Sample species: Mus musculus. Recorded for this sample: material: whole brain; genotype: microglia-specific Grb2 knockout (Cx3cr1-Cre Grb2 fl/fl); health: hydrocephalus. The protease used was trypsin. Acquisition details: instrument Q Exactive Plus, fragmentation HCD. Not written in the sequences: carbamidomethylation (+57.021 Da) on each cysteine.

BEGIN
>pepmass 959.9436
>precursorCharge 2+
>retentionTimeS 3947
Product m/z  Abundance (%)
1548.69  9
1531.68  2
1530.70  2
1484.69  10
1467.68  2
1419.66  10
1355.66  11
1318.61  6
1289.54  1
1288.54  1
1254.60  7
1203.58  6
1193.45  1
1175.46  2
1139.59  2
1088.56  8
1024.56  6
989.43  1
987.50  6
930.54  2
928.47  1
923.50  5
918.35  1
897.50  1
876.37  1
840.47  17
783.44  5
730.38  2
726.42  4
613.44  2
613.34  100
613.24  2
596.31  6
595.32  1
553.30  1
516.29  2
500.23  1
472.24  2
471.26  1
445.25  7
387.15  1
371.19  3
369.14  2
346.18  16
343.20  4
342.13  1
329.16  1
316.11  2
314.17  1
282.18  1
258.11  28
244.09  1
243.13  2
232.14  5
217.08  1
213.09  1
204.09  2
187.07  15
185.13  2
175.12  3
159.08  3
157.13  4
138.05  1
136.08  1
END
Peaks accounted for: int. AI-CO = 157.13; a2 = 159.08; y1 = 175.12; int. AI = 185.13; b2 = 187.07; int. TD = 217.08; y2 = 232.14; int. IE = 243.13; b3 = 258.11; int. IPA = 282.18; int. EAI = 314.17; y3-NH3 = 329.16; a4 = 343.20; y3 = 346.18; b4 = 371.19; y4 = 445.25; a5 = 472.24; b5 = 500.23; y5 = 516.29; y6-NH3 = 596.31; y6 = 613.34; y7 = 726.42; y8 = 783.44; y9 = 840.47; y10-CH4SO = 923.50; y10 = 987.50; y11-CH4SO = 1024.56; y11 = 1088.56; y12-CH4SO = 1139.59; b12-H2O = 1175.46; b12 = 1193.45; y12 = 1203.58; y13-CH4SO = 1254.60; b13-H2O = 1288.54; b13-H2O M+1 = 1289.54; y13 = 1318.61; y14-CH4SO = 1355.66; y14 = 1419.66; y15-CH4SO = 1484.69; y15-H2O = 1530.70; y15-NH3 = 1531.68; y15 = 1548.69
Sequence: GEAIETDDTM(ox)GGIPAVNGR
Reliability: high
Elemental formula: C77H127N23O32S | Calculated monoisotopic mass: 1917.8738 Da | Precursor mass error: -0.6 ppm | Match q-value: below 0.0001 | Source protein: Phosphatidylinositol 4-phosphate 5-kinase type-1 gamma (Pip5k1c, O70161) | Protein positions: 368-386 | Species: Mus musculus | Neutral mass: 1917.873 Da